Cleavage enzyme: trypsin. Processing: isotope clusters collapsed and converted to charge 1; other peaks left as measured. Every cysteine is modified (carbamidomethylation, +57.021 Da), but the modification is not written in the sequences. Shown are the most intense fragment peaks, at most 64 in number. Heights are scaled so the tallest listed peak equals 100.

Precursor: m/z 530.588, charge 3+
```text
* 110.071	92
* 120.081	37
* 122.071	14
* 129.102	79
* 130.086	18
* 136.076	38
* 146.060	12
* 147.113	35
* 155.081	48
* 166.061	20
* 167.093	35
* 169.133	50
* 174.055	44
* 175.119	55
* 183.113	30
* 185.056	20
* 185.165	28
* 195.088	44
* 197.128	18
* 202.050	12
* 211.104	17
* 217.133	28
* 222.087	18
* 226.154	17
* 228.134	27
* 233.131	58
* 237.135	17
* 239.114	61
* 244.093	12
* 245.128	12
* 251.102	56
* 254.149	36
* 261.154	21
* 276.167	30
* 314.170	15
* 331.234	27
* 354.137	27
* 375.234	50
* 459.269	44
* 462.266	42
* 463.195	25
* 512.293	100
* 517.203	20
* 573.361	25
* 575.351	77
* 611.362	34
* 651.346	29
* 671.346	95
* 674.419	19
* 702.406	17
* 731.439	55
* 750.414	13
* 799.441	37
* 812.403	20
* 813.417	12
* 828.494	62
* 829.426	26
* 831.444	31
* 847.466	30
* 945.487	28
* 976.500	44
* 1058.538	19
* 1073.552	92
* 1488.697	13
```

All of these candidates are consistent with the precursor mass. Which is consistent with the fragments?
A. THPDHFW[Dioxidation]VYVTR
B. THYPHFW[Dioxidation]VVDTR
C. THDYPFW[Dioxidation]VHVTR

Choice C (THDYPFW[Dioxidation]VHVTR). Ion types: b and y; matched: 5 for A, 4 for B and 12 for C.

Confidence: strong, 90%
Annotated peaks: H immonium at 110.071, F immonium at 120.081, Y immonium at 136.076, y1 at 175.119, b2 at 239.114, y2 at 276.167, b3 at 354.137, y3 at 375.234, internal-PFW[Dioxidation] at 463.195, y4 at 512.293, b4 at 517.203, y5 at 611.362, y6-NH3 at 812.403, y6 at 829.426, y7 at 976.500, y8 at 1073.552, y11 at 1488.697